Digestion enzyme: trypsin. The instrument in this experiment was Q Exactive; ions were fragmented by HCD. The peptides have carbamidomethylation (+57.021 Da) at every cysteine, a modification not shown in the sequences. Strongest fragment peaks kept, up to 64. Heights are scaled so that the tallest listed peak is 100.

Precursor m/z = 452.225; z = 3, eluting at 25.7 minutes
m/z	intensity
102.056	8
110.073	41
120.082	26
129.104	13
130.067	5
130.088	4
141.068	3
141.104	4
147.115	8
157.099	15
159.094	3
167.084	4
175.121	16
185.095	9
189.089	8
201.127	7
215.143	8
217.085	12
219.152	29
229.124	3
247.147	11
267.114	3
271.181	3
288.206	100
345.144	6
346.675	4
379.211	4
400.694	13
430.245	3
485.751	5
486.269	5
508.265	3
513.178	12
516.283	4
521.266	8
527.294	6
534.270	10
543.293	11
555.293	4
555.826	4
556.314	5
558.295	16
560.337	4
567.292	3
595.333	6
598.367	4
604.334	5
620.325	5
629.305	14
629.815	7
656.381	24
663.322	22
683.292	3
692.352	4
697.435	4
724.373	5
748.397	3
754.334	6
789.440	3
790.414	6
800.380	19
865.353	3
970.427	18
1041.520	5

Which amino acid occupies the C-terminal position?
Arginine [R].

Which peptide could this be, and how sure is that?
PSEAGLHEMDIR (firm)

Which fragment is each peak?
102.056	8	E immonium
110.073	41	H immonium
120.082	26	n/a
129.104	13	n/a
130.067	5	n/a
130.088	4	n/a
141.068	3	n/a
141.104	4	n/a
147.115	8	n/a
157.099	15	a2
159.094	3	n/a
167.084	4	b2-H2O
175.121	16	y1
185.095	9	b2
189.089	8	int. SE-CO
201.127	7	n/a
215.143	8	n/a
217.085	12	int. SE
219.152	29	n/a
229.124	3	n/a
247.147	11	n/a
267.114	3	int. HE
271.181	3	y2-NH3
288.206	100	y2
345.144	6	int. SEAG
346.675	4	b7 2+
379.211	4	int. AGLH
400.694	13	y6 2+
430.245	3	n/a
485.751	5	y8 2+
486.269	5	n/a
508.265	3	n/a
513.178	12	n/a
516.283	4	n/a
521.266	8	y9 2+
527.294	6	n/a
534.270	10	y4
543.293	11	n/a
555.293	4	n/a
555.826	4	n/a
556.314	5	n/a
558.295	16	n/a
560.337	4	n/a
567.292	3	n/a
595.333	6	n/a
598.367	4	n/a
604.334	5	n/a
620.325	5	n/a
629.305	14	y11 2+
629.815	7	n/a
656.381	24	n/a
663.322	22	y5
683.292	3	n/a
692.352	4	b7
697.435	4	n/a
724.373	5	n/a
748.397	3	n/a
754.334	6	n/a
789.440	3	n/a
790.414	6	n/a
800.380	19	y6
865.353	3	n/a
970.427	18	n/a
1041.520	5	y9